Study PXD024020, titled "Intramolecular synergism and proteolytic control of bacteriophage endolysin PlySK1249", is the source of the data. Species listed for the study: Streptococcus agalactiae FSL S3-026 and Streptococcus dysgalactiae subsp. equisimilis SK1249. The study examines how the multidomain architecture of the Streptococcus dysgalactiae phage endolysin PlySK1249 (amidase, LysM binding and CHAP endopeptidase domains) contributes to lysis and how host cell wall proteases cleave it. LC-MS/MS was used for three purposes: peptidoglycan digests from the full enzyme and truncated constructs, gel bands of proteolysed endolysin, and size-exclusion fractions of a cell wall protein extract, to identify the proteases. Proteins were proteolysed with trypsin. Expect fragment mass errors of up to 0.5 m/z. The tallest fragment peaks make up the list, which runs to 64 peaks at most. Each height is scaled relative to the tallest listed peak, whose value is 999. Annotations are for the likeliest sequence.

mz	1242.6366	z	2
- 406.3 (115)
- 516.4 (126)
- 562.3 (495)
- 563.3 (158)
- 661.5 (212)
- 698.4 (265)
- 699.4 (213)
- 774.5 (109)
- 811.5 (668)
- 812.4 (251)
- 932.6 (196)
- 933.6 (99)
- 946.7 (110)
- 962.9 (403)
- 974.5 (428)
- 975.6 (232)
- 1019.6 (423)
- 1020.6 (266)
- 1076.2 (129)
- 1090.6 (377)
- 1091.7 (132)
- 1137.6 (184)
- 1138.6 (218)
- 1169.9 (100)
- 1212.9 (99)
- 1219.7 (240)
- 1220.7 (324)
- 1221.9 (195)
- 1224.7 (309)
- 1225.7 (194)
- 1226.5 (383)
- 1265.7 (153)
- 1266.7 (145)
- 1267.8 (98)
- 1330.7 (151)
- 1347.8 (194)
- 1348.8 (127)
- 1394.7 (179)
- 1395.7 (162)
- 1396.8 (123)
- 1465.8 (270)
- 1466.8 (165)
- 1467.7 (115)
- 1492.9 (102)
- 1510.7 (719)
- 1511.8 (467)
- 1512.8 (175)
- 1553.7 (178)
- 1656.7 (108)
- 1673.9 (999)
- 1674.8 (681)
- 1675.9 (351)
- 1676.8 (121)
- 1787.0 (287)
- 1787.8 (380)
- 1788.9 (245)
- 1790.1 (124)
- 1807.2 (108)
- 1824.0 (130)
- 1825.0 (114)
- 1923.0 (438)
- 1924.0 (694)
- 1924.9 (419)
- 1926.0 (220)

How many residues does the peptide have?
Length: 23 residues.

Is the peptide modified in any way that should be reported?
No modifications to list.

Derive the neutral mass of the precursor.
2483.259 Da = 2 × (m/z − 1.00728).

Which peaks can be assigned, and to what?
y16 = 1673.9, y15 = 1510.7, y18 = 1924.0, y16 M+1 = 1674.8, b7 = 811.5, y6 = 562.3, y15 M+1 = 1511.8, b17 = 1923.0, b8 = 974.5, y11 = 1019.6, y18 M+1 = 1924.9, y18^2+ = 962.9, y17 M+1 = 1787.8, y12 = 1090.6, y17 = 1787.0, b12 = 1465.8, y11 M+1 = 1020.6, b6 = 698.4, b7 M+1 = 812.4, y13 = 1219.7, b8 M+1 = 975.6, y7 = 661.5, y10 = 932.6, y14 = 1347.8, b9 = 1137.6, b11 = 1394.7, b12 M+1 = 1466.8, b11 M+1 = 1395.7, y6 M+1 = 563.3, b10 = 1265.7, y14-17 = 1330.7, b10 M+1 = 1266.7, y12 M+1 = 1091.7, b16 = 1824.0, y20^2+ = 1076.2, y14 M+1 = 1348.8, y4 = 406.3, b16 M+1 = 1825.0, y8 = 774.5, y10 M+1 = 933.6

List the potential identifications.
GLYNIHLYYQEASGTLVGVTGTK
Confidence: secure

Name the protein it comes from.
C3-binding GBS surface protein (gbcA, Q5YLN9, Streptococcus agalactiae), residues 358 to 380; it is shared, with other genes numbering 5.

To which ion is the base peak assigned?
Assignment for m/z 1673.9: y16, i.e. the last 16 residues (YYQEASGTLVGVTGTK), charge 1+.

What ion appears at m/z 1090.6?
m/z 1090.6: y12, the last 12 residues (ASGTLVGVTGTK), charge 1+.

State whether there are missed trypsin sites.
There are none.